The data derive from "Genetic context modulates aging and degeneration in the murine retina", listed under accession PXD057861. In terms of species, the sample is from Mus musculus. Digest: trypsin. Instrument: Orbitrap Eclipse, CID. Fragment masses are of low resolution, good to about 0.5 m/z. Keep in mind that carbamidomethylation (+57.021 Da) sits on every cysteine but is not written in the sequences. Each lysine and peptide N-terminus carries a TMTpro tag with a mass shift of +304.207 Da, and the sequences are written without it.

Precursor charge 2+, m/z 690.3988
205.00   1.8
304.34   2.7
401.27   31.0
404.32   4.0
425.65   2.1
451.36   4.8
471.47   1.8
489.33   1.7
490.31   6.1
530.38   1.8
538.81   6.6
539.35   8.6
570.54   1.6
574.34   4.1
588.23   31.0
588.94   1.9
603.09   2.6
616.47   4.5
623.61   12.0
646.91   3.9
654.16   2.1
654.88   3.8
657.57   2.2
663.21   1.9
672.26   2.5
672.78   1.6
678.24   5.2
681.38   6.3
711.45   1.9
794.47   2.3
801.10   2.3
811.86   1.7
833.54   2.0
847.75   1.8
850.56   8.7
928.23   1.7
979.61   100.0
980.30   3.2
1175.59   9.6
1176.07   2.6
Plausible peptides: {"VVLAYEPVW": "99%"}
Modifications: only the fixed ones
Monoisotopic mass: 1378.7821 Da
Error: +0.7 ppm
Intensity explained: 57%
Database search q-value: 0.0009
Source protein: Triosephosphate isomerase (Tpi1, P17751)
Protein's organism: Mus musculus
Specificity: one end was not made by the enzyme
Assigned peaks:
m/z 979.61: b6
m/z 401.27: y3
m/z 1175.59: b8
m/z 850.56: b5
m/z 681.38: prec-18^2
m/z 616.47: b3
m/z 404.32: b1
m/z 304.34: y2
m/z 833.54: b5-17